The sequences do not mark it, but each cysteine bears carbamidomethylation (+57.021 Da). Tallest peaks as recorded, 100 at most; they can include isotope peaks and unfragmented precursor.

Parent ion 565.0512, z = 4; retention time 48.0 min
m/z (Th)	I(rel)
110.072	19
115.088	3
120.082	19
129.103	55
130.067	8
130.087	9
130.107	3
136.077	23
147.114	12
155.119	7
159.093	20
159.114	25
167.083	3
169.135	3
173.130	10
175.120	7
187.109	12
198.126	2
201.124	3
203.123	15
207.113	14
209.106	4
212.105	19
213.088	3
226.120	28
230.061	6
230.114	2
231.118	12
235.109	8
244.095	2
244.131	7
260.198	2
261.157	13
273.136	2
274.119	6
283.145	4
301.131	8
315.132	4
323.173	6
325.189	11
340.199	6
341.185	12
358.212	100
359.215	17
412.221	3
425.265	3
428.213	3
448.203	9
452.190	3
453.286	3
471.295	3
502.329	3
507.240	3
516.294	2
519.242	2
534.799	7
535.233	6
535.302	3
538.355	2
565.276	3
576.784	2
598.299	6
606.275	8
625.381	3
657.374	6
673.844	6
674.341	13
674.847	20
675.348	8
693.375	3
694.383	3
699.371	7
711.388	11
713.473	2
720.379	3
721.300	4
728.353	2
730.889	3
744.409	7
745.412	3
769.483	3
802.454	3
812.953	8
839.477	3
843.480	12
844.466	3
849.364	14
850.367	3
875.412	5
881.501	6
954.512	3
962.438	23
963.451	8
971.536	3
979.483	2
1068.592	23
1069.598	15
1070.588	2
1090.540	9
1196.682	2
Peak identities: 110.072 (immonium H), 120.082 (immonium F), 129.103 (y1-H2O), 130.087 (y1-NH3), 130.107 (y1-H2O 13C), 136.077 (immonium Y), 147.114 (y1), 159.093 (immonium W), 159.114 (a2), 187.109 (b2), 198.126 (internal PQ-CO), 207.113 (internal SF-CO), 209.106 (internal HA), 212.105 (internal PN), 226.120 (internal PQ), 235.109 (internal SF), 244.095 (internal DQ), 244.131 (y2-NH3), 261.157 (y2), 273.136 (internal YH-CO), 274.119 (internal SW), 301.131 (internal YH), 315.132 (internal ADQ), 325.189 (internal PQV), 340.199 (y3-H2O), 341.185 (y3-NH3), 358.212 (y3), 359.215 (y3 13C), 412.221 (internal PQVS), 448.203 (internal FYH), 452.190 (internal HADQ), 453.286 (y4-H2O), 471.295 (y4), 519.242 (internal FYHA), 534.799 (y9²⁺), 535.233 (internal SFYH), 535.302 (y9²⁺ 13C), 598.299 (internal PQVSW), 657.374 (y5), 711.388 (internal PQVSWI), 744.409 (y6), 745.412 (y6 13C), 843.480 (y7), 954.512 (y8-NH3), 971.536 (y8), 1068.592 (y9), 1069.598 (y9 13C), 1196.682 (y10)
First choice: VSFYHADQLKPQVSWIPNK (firm, 99%)
Formula: C106H157N27O28
Error: +2.9 ppm
Explained intensity: 67%
Organism: Homo sapiens

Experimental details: Sample species: Homo sapiens. Digestion: trypsin. Tandem mass spectra were obtained by HCD.